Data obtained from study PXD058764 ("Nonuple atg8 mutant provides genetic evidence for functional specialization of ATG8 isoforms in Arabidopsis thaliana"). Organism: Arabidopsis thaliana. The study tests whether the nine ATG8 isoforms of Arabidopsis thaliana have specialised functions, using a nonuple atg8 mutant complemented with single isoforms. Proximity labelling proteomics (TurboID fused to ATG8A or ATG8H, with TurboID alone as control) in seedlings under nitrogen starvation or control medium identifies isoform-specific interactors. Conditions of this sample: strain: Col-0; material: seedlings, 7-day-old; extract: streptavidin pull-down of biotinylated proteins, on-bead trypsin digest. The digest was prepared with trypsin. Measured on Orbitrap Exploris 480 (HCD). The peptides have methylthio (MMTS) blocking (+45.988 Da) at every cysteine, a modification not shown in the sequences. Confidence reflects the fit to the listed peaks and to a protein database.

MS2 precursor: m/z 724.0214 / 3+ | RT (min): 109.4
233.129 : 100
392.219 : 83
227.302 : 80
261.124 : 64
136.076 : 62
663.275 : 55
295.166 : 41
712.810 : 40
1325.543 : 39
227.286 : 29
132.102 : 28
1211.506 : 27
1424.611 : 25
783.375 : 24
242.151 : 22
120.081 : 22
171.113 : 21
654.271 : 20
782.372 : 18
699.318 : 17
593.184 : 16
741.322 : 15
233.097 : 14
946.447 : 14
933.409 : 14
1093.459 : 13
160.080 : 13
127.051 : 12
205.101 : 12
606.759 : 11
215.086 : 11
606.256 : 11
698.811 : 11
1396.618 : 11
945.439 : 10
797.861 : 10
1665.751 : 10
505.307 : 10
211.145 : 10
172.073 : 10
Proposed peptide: MTEVNRSDYDNVIGALPYL - near certain, 99%
Mods: none
Molecular formula: C95H148N24O32S
Theoretical neutral mass: 2169.0412 Da
Mass error: +0.5 ppm
Bond coverage: 10 of 18
Protein: Large ribosomal subunit protein bL35c (RPL35, Q8VZ55)
Location: 120-138
Peak labels: {"132.102": "y1", "136.076": "immonium Y", "171.113": "int IG", "205.101": "a2", "211.145": "int LP", "215.086": "b2-H2O", "233.097": "b2", "233.129": "int PY-CO", "242.151": "int IGA", "261.124": "int PY", "295.166": "y2", "392.219": "y3", "505.307": "y4", "606.256": "b10²⁺", "606.759": "b10²⁺ 13C", "654.271": "b11-H2O²⁺", "663.275": "b11²⁺", "712.810": "b12²⁺", "797.861": "b14²⁺", "933.409": "b8", "1211.506": "b10", "1325.543": "b11", "1396.618": "a12", "1424.611": "b12", "1665.751": "b15"}